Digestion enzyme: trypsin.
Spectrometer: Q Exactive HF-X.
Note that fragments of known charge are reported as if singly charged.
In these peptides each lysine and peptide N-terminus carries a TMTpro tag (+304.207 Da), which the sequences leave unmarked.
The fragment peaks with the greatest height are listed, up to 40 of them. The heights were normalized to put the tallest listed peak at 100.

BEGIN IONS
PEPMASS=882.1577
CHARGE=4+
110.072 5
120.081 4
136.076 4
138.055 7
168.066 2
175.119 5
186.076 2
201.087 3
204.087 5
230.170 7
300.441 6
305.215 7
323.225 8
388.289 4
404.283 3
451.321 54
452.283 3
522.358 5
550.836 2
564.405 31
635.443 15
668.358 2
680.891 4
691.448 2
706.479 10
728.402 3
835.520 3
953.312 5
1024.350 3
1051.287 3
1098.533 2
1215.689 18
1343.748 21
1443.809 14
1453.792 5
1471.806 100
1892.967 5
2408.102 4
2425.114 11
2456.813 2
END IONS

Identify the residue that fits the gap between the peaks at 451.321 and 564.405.
Peak-to-peak difference 113.084; matches leucine or isoleucine (L/I), residue mass 113.084.

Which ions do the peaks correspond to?
y1 at 451.32, y2 at 564.41, y3 at 635.44, y4 at 706.48, y5 at 835.52, b1 at 452.28, b3 at 668.36, b4(2+) at 550.84, b5 at 1215.69, b6 at 1343.75, b7 at 1471.81, b7-H2O at 1453.79, a7 at 1443.81, internal-AE at 201.09, imm(F) at 120.08, cleaved tag at 305.22

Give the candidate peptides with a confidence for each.
FTDKDQQPS[Phospho]GS[Phospho]EGEDDDAEAALK
Probability correct: 99%
Not ruled out: none found

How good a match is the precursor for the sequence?
The mass error is -1.1 ppm, as the calculated m/z is 882.1586.

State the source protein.
THUMP domain-containing protein 1 (THUMPD1, Q9NXG2), residues 78 to 100.

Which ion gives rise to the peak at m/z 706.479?
m/z 706.479, ion y4, the last 4 residues (AALK), charge 1+.